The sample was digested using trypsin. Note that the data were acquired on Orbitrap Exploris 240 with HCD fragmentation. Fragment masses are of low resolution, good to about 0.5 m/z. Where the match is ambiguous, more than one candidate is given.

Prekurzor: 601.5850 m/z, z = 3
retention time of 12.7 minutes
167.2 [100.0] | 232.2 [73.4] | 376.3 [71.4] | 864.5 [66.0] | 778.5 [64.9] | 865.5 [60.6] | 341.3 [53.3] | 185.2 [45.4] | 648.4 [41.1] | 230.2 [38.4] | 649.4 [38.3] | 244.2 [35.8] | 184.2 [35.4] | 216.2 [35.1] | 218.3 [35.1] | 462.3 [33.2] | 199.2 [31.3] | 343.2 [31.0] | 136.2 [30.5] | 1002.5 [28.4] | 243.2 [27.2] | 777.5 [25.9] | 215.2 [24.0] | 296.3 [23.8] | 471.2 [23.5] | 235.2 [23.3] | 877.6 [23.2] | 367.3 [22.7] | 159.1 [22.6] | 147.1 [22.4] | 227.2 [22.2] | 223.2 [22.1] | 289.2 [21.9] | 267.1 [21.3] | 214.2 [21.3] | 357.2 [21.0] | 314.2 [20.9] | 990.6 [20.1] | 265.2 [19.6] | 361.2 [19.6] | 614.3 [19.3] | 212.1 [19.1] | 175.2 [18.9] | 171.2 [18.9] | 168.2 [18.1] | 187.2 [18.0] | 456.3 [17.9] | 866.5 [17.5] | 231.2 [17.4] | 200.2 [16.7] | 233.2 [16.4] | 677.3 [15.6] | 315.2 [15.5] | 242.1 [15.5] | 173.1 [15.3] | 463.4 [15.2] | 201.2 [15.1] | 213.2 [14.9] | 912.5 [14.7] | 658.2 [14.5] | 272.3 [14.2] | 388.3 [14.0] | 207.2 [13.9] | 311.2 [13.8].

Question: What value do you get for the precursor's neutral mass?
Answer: In daltons, 1801.733, from (m/z − 1.00728) × 3.

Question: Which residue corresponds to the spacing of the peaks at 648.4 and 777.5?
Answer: That is a gap of 129.1, so it matches glutamate (E) (residue mass 129.0).

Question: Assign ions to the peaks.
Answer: 175.2 is y(1); 232.2 is y(2); 361.2 is y(3); 462.3 is y(4); 648.4 is y(5); 777.5 is y(6); 864.5 is y(7); 215.2 is y(2)-NH3; 242.1 is b(2)-H2O; 243.2 is b(2)-NH3; 357.2 is b(3)-H2O; 471.2 is b(4)-H2O; 159.1 is immonium W

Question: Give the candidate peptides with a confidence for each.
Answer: QMDNPSEHSEWTEGR (99%)